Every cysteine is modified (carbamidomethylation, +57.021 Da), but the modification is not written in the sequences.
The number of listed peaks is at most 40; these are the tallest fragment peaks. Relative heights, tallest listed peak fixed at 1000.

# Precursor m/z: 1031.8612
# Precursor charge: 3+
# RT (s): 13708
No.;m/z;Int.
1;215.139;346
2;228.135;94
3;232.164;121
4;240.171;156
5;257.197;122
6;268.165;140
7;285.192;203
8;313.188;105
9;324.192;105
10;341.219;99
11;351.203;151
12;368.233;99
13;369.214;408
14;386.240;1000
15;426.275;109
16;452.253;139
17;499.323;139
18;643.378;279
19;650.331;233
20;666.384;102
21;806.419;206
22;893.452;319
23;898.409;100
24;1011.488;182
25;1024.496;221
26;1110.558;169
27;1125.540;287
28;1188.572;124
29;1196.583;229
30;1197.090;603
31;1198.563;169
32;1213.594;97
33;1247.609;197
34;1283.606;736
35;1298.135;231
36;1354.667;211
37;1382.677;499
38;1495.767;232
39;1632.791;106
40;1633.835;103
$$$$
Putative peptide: [Carbamyl]-TLKLTTPTYGDLNHLVSATMSGVTTCLR
Probability: 0.98
PTMs: carbamylation on the N-terminus
Molecular formula: C132H221N37O44S2
Precursor mass error: -0.5 ppm
Bond coverage: 13 of 27
Measured neutral mass: 3092.562 Da
Marked peaks:
m/z 386.240: b3
m/z 1283.606: y12
m/z 1197.090: y22(2+)
m/z 1382.677: y13
m/z 369.214: b3-NH3
m/z 215.139: int. LT
m/z 893.452: y8
m/z 1125.540: y10
m/z 650.331: y5
m/z 1495.767: y14
m/z 1298.135: y24(2+)
m/z 1196.583: y11
m/z 1024.496: y9
m/z 1354.667: y25(2+)
m/z 806.419: y7
m/z 1247.609: y23(2+)
m/z 499.323: b4
m/z 1188.572: y22-NH3(2+)
m/z 368.233: b3-H2O
m/z 228.135: int. LN

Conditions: In terms of species, the sample is from Homo sapiens. The digestion used trypsin. Fragmentation by HCD.